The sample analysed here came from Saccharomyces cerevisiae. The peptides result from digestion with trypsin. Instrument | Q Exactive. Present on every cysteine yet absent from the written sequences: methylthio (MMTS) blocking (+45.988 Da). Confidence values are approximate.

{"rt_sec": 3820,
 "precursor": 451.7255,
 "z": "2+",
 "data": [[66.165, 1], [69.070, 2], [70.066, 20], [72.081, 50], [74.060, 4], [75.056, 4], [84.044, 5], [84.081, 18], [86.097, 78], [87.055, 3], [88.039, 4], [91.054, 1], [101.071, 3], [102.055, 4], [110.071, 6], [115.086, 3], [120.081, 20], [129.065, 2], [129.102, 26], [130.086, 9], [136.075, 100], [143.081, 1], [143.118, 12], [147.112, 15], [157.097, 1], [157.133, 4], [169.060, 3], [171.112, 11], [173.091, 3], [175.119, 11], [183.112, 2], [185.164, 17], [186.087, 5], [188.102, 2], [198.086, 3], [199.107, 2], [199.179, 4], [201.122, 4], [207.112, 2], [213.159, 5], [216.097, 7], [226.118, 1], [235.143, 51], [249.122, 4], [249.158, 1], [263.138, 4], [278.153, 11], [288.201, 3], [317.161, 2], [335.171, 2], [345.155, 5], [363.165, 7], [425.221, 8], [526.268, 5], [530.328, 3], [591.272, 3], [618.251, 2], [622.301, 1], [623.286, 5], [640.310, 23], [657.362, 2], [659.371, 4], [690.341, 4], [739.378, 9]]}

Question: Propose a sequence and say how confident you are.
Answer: YVNTFMK
How sure: almost certain, 99%

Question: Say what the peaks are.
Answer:
136.075: immonium Y
235.143: a(2)
72.081: immonium V
129.102: y(1)-H2O
640.310: y(5)
120.081: immonium F
84.081: immonium K-NH3
147.112: y(1)
278.153: y(2)
739.378: y(6)
130.086: y(1)-NH3
425.221: y(3)
363.165: int. NTF
216.097: int. NT
526.268: y(4)
623.286: y(5)-NH3
345.155: int. NTF-H2O
74.060: immonium T
263.138: b(2)
249.122: int. TF
87.055: immonium N
198.086: int. NT-H2O
188.102: int. NT-CO
622.301: y(5)-H2O

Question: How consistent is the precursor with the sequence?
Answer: The calculated m/z is 451.7257, so the error is -0.4 ppm.

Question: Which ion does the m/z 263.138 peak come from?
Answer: Assignment for m/z 263.138: b(2), i.e. the first 2 residues (YV), charge 1+.